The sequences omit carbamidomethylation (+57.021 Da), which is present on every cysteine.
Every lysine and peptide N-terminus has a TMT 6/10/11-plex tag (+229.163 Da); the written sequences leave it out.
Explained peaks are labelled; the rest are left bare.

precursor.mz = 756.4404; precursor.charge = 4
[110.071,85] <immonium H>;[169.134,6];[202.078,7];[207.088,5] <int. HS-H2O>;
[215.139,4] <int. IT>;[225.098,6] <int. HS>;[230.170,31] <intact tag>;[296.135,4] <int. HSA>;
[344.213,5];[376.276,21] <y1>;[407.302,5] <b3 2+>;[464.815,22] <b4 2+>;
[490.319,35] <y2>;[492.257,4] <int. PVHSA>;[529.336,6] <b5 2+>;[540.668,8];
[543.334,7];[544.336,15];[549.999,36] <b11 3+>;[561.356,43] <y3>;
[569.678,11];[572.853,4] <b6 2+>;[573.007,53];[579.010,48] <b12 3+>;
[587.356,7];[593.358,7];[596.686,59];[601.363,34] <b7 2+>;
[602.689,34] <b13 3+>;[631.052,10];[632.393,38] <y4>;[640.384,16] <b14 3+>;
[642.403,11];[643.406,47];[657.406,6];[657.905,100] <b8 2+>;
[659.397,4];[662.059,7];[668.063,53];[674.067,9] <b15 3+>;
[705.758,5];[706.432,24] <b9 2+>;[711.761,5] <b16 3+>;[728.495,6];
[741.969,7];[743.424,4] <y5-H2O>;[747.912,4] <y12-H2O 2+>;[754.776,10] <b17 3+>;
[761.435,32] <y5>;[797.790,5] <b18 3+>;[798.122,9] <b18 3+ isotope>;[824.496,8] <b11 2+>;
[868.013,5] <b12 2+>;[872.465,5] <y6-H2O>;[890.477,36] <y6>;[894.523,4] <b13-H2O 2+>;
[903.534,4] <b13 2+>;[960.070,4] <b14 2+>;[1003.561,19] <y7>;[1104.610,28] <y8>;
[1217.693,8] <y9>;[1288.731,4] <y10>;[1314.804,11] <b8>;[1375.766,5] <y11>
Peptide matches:
1. KLIDESGLPVHSAITLEEAANK - 0.99
Modifications: only the fixed ones | Elemental formula: C126[13C]12H231N30[15N]3O41 | Calculated monoisotopic mass: 3021.7319 Da | Mass error: +0.2 ppm | Bond coverage: 18 of 21 | Order not shown by the fragments: K1-I3, V10-H11

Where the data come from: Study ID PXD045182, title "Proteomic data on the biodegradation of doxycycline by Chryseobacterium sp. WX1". Organism: Chryseobacterium sp. P567. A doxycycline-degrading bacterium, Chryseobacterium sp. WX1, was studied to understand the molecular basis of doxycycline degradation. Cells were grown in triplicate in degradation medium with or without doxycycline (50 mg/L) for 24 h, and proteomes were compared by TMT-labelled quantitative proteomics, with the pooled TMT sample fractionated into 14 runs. Experimental condition: strain: WX1; material: cells; time: 24 h; medium: doxycycline degradation medium. The peptides result from digestion with trypsin. Instrument and fragmentation method: Orbitrap Exploris 480, HCD.